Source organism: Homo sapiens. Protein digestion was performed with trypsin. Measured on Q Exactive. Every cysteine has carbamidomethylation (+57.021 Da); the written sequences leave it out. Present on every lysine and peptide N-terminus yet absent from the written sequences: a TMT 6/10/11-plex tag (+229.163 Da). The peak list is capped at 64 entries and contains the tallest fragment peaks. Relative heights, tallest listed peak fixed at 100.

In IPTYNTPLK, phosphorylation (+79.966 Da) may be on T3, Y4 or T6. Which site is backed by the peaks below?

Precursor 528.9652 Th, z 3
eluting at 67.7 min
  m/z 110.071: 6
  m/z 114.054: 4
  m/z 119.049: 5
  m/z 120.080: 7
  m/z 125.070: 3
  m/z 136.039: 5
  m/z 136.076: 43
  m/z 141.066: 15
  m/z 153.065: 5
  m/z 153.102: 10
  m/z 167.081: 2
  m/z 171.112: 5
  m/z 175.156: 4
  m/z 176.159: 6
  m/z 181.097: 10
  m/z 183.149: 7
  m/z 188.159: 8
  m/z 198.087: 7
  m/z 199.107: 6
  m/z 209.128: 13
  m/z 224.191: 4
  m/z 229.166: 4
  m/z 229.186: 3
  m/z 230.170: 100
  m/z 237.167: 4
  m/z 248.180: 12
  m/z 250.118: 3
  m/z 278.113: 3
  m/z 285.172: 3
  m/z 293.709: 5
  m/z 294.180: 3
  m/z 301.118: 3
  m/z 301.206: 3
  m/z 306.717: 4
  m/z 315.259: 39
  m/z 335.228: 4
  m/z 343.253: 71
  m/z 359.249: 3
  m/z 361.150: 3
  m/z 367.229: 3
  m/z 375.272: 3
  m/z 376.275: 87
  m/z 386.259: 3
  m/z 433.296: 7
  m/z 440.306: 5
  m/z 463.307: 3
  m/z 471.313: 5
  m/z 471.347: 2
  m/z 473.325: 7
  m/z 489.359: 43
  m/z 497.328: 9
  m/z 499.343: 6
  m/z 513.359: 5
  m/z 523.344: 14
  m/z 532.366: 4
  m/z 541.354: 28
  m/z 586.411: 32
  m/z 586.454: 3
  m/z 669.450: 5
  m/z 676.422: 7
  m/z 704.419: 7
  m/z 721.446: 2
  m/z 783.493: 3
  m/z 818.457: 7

A modification at T6 accounts for b4 at 704.419 and b5 at 818.457, whereas one at Y4 does not. Ion evidence (b3 at 541.354, b4 at 704.419 and b5 at 818.457) fits T6, not T3. It is on T6, making the peptide IPTYNT[+79.9663]PLK.

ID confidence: confident, 99%
Peaks accounted for:
immonium Y	136.076
PT-CO internal	171.112
PT-H2O internal	181.097
PT internal	199.107
intact tag	230.170
YN-CO internal	250.118
YN internal	278.113
y3^2	293.709
a1	315.259
y4-H3PO4^2	335.228
b1	343.253
y1-NH3	359.249
y1	376.275
b2	440.306
y2-H2O	471.347
y2	489.359
a3	513.359
b3-H2O	523.344
b3	541.354
y3	586.411
y4-H3PO4	669.450
a4	676.422
b4	704.419
y5-H3PO4	783.493
b5	818.457